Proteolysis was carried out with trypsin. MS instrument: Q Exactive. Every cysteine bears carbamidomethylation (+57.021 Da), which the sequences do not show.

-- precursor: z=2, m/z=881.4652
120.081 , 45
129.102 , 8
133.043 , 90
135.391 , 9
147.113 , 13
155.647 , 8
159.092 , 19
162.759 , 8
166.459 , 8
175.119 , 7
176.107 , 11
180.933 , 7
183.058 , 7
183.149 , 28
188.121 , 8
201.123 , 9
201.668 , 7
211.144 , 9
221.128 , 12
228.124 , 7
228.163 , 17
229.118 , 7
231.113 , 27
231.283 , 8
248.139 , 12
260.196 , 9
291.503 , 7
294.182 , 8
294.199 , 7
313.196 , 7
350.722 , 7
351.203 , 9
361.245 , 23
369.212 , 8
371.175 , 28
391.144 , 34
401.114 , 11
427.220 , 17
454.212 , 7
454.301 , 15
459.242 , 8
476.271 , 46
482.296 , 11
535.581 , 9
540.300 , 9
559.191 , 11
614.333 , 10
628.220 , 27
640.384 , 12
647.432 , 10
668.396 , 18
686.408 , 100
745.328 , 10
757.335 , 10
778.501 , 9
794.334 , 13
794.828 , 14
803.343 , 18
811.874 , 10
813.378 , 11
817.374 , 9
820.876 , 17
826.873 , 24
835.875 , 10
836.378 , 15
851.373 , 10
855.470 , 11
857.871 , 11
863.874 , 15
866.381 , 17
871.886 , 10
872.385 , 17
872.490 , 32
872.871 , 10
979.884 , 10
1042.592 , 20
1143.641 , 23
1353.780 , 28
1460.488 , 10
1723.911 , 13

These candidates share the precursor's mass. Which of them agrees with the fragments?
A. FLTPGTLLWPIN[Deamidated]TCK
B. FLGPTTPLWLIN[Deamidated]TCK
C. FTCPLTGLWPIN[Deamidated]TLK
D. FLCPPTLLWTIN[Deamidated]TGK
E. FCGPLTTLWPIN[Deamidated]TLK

C; FTCPLTGLWPIN[Deamidated]TLK.

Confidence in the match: 99%
Peaks accounted for:
147.113: y1 +K
260.196: y2 +L
361.245: y3 +T
476.271: y4 +N[Deamidated]
686.408: y6 +PI
872.490: y7 +W
1042.592: y9 +GL
1143.641: y10 +T
1353.780: y12 +PL
129.102: y1-H2O
459.242: y4-NH3
668.396: y6-H2O
231.113: b2-H2O
391.144: b3-H2O
221.128: a2
369.212: internal PLTG
371.175: internal CPL
427.220: internal PIN[Deamidated]T
482.296: internal PLTGL
540.300: internal PIN[Deamidated]TL
120.081: Imm-F
133.043: Imm-C(cam)
159.092: Imm-W